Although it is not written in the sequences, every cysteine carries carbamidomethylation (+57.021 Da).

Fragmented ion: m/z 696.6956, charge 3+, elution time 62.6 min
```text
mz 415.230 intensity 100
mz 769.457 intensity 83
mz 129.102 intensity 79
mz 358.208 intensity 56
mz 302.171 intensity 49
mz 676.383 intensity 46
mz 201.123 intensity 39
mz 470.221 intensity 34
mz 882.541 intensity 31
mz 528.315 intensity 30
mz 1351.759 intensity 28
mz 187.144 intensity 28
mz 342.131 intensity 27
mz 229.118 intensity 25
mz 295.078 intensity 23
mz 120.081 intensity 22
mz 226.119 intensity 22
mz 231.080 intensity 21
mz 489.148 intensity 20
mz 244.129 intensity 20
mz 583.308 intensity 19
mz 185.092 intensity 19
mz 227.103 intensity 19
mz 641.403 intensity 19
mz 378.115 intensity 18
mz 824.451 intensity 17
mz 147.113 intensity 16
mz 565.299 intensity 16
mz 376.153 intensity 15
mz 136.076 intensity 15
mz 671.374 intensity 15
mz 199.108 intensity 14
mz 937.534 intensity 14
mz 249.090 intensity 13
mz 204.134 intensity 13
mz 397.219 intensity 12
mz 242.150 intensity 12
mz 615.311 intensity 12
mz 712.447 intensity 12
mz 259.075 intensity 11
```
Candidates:
1. VEM(ox)M(ox)TIPEDKIGALIGPGGK: 0.99
Modified residues: oxidation on M3 and oxidation on M4
Elemental formula: C90H154N22O30S2
Explained intensity: 69%
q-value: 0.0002
Neutral mass: 2087.065 Da
Residues whose order the peaks leave open: V1-E2, M4-I6, P7-K10, G12-A13, P17-G18
Annotation: y1-H2O at 129.102, y1 at 147.113, int(PE-CO) at 199.108, a2 at 201.123, y2 at 204.134, int(PE) at 227.103, b2 at 229.118, int(M(ox)T-H2O) at 231.080, int(IGA) at 242.150, y3-NH3 at 244.129, int(M(ox)T) at 249.090, int(M(ox)M(ox)) at 295.078, int(PED) at 342.131, y4 at 358.208, b3 at 376.153, y5 at 415.230, y6 at 528.315, int(PEDKI) at 583.308, y7 at 641.403, y14++ at 676.383, y9 at 769.457, y10 at 882.541, y14 at 1351.759

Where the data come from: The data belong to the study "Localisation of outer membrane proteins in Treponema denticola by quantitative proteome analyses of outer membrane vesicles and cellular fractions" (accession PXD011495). The origin of the sample is Treponema denticola ATCC 35405. Digestion enzyme: trypsin. Instrument for these spectra: Q Exactive.